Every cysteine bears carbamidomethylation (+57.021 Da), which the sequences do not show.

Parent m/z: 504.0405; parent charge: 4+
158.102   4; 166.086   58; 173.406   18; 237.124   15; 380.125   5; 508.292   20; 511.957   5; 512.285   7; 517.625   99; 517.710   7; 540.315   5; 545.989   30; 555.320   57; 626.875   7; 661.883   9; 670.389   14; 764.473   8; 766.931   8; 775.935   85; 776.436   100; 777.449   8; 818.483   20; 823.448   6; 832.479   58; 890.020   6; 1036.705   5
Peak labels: {"y1": 166.086, "y2": 237.124, "b15+++": 517.625, "b16+++": 555.320, "b12++": 626.875, "b13-NH3++": 661.883, "b13++": 670.389, "b8": 764.473, "b15-H2O++": 766.931, "b15++": 775.935, "b15++ M+1": 776.436, "b16++": 832.479}
Candidate peptides:
1. LRPAVGGIIHTHSPNLLAF (90%)
Calculated monoisotopic mass: 2012.1320 Da
Error: +0.5 ppm
Matched intensity: 78%
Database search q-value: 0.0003
From protein: L-ribulose-5-phosphate 4-epimerase UlaF (ulaF, A0A0D8FSC0)
Neutral mass: 2012.133 Da
Order not shown by the fragments: L1-I8, I9-H12, P14-N15

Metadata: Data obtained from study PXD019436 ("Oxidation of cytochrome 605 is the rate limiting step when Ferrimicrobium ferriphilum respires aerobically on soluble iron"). The sample is from Ferrimicrobium acidiphilum DSM 19497. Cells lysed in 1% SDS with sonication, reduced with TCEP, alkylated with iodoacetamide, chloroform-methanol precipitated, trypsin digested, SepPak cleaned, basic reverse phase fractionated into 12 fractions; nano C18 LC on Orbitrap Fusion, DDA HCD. Sample details: strain: DSM 19497; material: cells. enzyme=trypsin. Fragmentation: HCD; instrument: Orbitrap Fusion.